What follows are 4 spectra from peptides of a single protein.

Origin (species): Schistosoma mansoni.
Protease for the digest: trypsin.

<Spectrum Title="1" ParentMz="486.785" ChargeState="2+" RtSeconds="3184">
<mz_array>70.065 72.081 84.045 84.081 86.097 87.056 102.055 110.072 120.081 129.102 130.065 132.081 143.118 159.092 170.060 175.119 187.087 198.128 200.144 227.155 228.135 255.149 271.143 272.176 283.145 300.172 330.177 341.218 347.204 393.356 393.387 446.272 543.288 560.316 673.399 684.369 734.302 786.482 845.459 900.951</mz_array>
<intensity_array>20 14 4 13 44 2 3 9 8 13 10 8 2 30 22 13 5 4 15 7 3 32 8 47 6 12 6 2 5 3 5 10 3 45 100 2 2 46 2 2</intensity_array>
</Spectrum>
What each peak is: 72.081 (Imm-V) | 86.097 (Imm-L/I) | 87.056 (Imm-N) | 159.092 (Imm-W) | 175.119 (y1) | 228.135 (internal IN) | 272.176 (a2) | 300.172 (b2) | 330.177 (y3-NH3) | 341.218 (internal LIN) | 347.204 (y3) | 446.272 (y4) | 543.288 (y5-NH3) | 560.316 (y5) | 673.399 (y6) | 786.482 (y7)
Ranked matches:
* WLINVTAR | 99%

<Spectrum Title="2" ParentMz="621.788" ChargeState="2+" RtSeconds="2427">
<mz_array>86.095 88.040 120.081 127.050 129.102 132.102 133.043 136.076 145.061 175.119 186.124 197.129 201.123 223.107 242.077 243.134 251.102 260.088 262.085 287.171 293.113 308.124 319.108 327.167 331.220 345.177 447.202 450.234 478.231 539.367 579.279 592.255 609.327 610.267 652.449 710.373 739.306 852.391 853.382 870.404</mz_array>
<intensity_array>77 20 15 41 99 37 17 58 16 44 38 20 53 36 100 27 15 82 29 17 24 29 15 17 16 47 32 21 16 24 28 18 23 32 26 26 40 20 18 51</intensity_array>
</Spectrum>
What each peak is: 86.095 (Imm-L/I) | 88.040 (Imm-D) | 127.050 (b2-H2O) | 132.102 (y1) | 133.043 (Imm-C(cam)) | 136.076 (Imm-Y) | 145.061 (b2) | 186.124 (internal GK) | 242.077 (b3-H2O) | 243.134 (y2-H2O) | 260.088 (b3) | 262.085 (internal C(cam)T) | 287.171 (internal TGK) | 293.113 (internal YE) | 319.108 (internal C(cam)TG) | 447.202 (internal C(cam)TGK) | 450.234 (internal TGKY) | 478.231 (internal GKYE) | 609.327 (y5) | 710.373 (y6) | 852.391 (y7-H2O) | 853.382 (y7-NH3) | 870.404 (y7)
Ranked matches:
* GSDIC(cam)TGKYEI | 99%

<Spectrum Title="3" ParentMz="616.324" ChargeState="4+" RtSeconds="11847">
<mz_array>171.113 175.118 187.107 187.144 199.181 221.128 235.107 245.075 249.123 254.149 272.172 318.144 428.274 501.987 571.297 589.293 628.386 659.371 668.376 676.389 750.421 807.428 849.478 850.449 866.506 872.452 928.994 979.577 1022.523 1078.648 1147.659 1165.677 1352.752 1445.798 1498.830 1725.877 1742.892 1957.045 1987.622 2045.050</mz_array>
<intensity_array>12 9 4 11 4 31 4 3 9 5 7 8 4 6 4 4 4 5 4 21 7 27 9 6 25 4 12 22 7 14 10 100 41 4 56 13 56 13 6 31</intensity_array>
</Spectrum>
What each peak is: 171.113 (b2) | 175.118 (y1) | 187.107 (internal SV) | 221.128 (internal TF-CO) | 235.107 (internal FS) | 245.075 (internal ED) | 249.123 (internal TF) | 254.149 (b3-H2O) | 272.172 (y2) | 428.274 (y3) | 589.293 (b6-H2O) | 628.386 (y5) | 676.389 (y11++) | 807.428 (y13++) | 849.478 (y7-NH3) | 866.506 (y7) | 979.577 (y8) | 1022.523 (y17++) | 1078.648 (y9) | 1147.659 (y10-H2O) | 1165.677 (y10) | 1498.830 (y12) | 1725.877 (y14-NH3) | 1742.892 (y14) | 1957.045 (y16)
Ranked matches:
* VATFSTIEDFWSVLTHTVRPR | 99%

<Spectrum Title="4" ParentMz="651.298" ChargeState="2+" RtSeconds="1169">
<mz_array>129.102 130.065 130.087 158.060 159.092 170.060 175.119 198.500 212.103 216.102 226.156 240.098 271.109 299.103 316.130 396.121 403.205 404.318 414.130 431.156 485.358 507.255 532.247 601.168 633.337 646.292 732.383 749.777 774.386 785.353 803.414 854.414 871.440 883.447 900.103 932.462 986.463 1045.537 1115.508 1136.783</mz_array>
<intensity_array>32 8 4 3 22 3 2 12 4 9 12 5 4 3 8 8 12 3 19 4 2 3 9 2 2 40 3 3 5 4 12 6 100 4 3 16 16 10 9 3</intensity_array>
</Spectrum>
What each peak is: 159.092 (Imm-W) | 175.119 (y1) | 226.156 (internal PK) | 316.130 (b2) | 403.205 (y4) | 431.156 (b3) | 532.247 (y5) | 646.292 (y6) | 774.386 (y7) | 854.414 (y8-NH3) | 871.440 (y8) | 986.463 (y9) | 1115.508 (y10)
Ranked matches:
* WEDPKNENGGR | 99%
Likely also present: QELEAYRHEK (2+, m/z 651.83): 732.383 (y5) | 803.414 (y6) | 932.462 (y7) | 1045.537 (y8)

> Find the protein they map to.
Putative eukaryotic translation initiation factor 4e (G4VCF5).

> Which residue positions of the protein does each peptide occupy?
VATFSTIEDFWSVLTHTVRPR (50-70), WEDPKNENGGR (89-99), WLINVTAR (100-107), GSDICTGKYEI (193-203).

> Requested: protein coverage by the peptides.
They cover 51 of 203 residues (25%).